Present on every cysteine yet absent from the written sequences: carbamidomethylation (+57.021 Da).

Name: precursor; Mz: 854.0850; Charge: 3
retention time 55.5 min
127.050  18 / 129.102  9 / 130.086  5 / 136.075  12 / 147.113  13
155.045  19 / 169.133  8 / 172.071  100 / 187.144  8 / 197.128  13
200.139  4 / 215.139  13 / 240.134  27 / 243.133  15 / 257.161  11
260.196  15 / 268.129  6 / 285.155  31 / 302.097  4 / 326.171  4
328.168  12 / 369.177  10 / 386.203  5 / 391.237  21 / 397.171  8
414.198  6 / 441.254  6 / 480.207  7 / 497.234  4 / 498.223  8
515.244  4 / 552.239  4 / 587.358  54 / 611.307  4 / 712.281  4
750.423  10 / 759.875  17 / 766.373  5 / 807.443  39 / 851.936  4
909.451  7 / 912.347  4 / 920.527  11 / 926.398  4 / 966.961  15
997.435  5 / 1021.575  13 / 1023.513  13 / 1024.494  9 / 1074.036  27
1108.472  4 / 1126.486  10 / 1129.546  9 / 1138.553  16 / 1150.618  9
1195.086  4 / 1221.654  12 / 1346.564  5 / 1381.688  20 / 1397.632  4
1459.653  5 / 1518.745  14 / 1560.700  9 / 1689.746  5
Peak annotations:
129.102 → y1-H2O
130.086 → y1-NH3
136.075 → imm Y
147.113 → y1
155.045 → b2-NH3
169.133 → int PV-CO
172.071 → b2
187.144 → int TI-CO
197.128 → int PV
215.139 → int TI
243.133 → int LE
257.161 → a3
260.196 → y2
268.129 → b3-NH3
285.155 → b3
302.097 → int DDA
328.168 → int PVM
386.203 → a4
391.237 → y3
397.171 → b4-NH3
414.198 → b4
441.254 → int PVML
497.234 → b5-H2O
498.223 → b5-NH3
515.244 → b5
587.358 → y5
611.307 → b6-NH3
750.423 → y6
759.875 → y13 2+
807.443 → y7
851.936 → y15 2+
909.451 → y16 2+
920.527 → y8
966.961 → y17 2+
1021.575 → y9
1023.513 → y18 2+
1024.494 → b10-H2O
1074.036 → y19 2+
1129.546 → y20-H2O 2+
1138.553 → y20 2+
1150.618 → y10
1195.086 → y21 2+
1221.654 → y11
1381.688 → y12
1518.745 → y13
Rank 1: GNLETIDDALHCAETLGYPVMLK
Certainty: confident, 99%
Lower-ranked matches: none
Molecular formula: C111H178N28O37S2; Monoisotopic mass: 2559.2349 Da; Share of listed intensity explained: 83%; From protein: Biotin carboxylase (lpg2664, Q5ZS55); Position in protein: 135-157; Taxon: Legionella pneumophila; Neutral mass: 2559.233 Da

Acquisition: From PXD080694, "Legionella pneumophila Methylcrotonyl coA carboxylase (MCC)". Species in the dataset: Legionella pneumophila subsp. pneumophila and Legionella pneumophila subsp. pneumophila str. Philadelphia 1. StrepXT affinity purification, SDS-PAGE, gel band excision, digestion, LC-MS/MS on Orbitrap Exploris 240. The sample: strain: Philadelphia 1 (ATCC 33152); extract: StrepXT affinity purification, SDS-PAGE gel band. Digestion was done with trypsin. Tandem mass spectra were obtained on Orbitrap Exploris 240.